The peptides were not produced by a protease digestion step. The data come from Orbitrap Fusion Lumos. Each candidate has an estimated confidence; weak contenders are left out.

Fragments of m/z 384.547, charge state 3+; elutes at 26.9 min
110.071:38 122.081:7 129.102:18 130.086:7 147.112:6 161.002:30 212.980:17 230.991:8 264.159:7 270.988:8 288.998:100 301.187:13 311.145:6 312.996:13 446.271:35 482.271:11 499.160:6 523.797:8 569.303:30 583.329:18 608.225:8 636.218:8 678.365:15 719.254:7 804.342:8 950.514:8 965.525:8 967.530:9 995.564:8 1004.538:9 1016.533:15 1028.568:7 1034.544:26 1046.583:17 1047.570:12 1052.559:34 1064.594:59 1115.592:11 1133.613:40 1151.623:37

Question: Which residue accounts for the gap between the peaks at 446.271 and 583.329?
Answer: The step is 137.058; histidine (H) has residue mass 137.059 and matches it.

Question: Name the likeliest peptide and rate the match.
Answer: SPRLDHTRAV (99%)

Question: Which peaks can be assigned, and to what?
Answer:
* 1064.594 = y9
* 110.071 = immonium H
* 1151.623 = precursor
* 446.271 = y4
* 569.303 = b5
* 1034.544 = b9
* 583.329 = y5
* 1046.583 = y9-H2O
* 1016.533 = b9-H2O
* 1047.570 = y9-NH3
* 482.271 = internal PRLD
* 950.514 = y8-NH3
* 523.797 = y9-H2O^2+

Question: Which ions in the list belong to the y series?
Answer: y4, y5 and y9.

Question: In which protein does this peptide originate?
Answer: Clathrin heavy chain 1 (CLTC, Q00610), residues 1427 to 1436.

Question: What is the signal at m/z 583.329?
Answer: m/z 583.329 = y5; the last 5 residues (HTRAV), charge 1+.